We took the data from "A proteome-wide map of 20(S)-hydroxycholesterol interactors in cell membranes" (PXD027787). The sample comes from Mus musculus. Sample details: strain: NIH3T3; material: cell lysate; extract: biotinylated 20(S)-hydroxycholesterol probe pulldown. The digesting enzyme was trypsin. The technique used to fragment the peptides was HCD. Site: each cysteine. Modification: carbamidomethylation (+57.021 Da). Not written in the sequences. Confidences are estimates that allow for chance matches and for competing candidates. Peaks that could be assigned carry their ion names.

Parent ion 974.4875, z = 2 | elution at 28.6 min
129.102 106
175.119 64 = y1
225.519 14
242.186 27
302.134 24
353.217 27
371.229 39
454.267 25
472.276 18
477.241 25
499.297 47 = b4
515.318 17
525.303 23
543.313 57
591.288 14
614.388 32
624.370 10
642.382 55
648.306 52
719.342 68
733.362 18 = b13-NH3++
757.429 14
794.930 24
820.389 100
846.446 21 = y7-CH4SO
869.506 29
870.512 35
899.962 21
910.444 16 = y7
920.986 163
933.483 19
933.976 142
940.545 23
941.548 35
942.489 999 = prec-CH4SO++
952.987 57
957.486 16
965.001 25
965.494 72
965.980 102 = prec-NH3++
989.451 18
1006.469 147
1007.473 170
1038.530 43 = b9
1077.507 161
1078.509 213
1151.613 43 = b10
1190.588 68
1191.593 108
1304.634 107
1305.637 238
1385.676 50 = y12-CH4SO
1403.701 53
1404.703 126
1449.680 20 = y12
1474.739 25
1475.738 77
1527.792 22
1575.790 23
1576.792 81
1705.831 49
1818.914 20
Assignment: (carb)-VLSRPNAQELPSM(ox)YQR (35%)
Neutral mass: 1946.960 Da